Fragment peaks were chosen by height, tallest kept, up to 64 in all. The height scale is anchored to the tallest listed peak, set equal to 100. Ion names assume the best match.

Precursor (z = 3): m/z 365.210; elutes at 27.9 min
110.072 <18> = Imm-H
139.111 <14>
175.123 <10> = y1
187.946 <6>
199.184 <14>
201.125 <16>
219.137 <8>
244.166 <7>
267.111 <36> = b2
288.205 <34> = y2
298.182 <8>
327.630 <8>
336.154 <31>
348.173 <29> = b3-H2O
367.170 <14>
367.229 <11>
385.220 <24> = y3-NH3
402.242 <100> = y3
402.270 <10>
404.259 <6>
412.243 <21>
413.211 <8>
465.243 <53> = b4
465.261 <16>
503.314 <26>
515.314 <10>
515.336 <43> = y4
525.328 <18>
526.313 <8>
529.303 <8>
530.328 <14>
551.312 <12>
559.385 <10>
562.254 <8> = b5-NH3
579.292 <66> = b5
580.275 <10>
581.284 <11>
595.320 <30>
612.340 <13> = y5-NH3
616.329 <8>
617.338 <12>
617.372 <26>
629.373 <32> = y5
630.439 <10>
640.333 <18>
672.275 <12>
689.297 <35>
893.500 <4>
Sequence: HEVVNINLR
Est. probability: 0.99
Chemical formula: C47H80N16O14
Explained intensity: 49%
Bonds covered: 6 of 8
Residues the ladder does not order: H1-E2

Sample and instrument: The study covers Pan troglodytes and Pongo pygmaeus. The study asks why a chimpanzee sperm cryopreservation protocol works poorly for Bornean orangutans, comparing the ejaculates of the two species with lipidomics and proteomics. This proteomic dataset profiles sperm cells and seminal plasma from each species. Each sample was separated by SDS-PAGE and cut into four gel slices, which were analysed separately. Recorded for this sample: material: sperm cells. The proteins had been digested by trypsin. Analysis was carried out on Orbitrap Fusion.